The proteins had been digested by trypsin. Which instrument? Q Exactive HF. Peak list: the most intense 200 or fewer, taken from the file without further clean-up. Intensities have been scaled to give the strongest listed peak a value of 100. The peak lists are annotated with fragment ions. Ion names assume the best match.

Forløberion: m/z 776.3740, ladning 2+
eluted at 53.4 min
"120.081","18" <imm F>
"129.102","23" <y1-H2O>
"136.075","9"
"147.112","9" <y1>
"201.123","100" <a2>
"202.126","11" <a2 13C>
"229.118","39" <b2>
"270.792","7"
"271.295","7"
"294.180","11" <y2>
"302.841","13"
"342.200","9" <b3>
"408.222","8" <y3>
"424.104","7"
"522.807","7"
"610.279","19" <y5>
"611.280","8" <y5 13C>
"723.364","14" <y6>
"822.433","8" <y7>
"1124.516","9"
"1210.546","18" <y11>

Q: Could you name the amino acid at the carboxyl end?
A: Lysine (K).

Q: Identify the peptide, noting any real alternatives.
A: DIISGDEVLSDNFK, probability 90%

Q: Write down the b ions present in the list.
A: b2 and b3.

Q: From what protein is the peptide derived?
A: Translationally-controlled tumor protein homolog (AFUA_1G16840, Q4WRB8, Aspergillus fumigatus), residues 6 to 19; it is shared, with other genes numbering 2.

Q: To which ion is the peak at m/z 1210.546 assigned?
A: For m/z 1210.546, the assignment is y11: the last 11 residues (SGDEVLSDNFK), charge 1+.